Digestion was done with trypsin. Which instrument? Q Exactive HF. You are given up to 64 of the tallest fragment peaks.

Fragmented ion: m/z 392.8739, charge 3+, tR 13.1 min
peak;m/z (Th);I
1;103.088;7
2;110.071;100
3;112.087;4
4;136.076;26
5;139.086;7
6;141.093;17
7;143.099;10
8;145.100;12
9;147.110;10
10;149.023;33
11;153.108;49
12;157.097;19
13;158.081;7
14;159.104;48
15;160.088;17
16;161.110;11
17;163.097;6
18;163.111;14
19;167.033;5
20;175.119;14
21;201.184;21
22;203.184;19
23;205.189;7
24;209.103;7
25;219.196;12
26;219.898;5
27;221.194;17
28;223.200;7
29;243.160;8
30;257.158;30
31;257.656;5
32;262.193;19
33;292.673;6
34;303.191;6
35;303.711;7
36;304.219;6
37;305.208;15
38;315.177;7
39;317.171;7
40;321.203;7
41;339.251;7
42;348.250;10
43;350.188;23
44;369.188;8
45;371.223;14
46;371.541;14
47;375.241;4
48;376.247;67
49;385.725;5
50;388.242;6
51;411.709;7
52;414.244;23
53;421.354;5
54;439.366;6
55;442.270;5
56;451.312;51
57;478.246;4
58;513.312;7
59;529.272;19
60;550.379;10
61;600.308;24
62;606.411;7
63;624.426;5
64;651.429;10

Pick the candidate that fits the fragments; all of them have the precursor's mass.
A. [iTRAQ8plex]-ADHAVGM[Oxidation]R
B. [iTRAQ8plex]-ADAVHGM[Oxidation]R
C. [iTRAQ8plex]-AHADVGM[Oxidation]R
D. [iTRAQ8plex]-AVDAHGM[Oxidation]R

C, peptide [iTRAQ8plex]-AHADVGM[Oxidation]R.

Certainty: probable, 95%
Peaks accounted for: {"y1": 175.119, "y4": 478.246, "b1": 376.247, "b2": 513.312, "b2 2+": 257.158, "b3 2+": 292.673, "b4 2+": 350.188, "y3-CH4SO": 315.177, "y4-CH4SO": 414.244, "y5-CH4SO": 529.272, "y6-CH4SO": 600.308, "a1": 348.250, "parent-CH4SO 3+": 371.541, "H immonium": 110.071, "R-NH3 immonium": 112.087}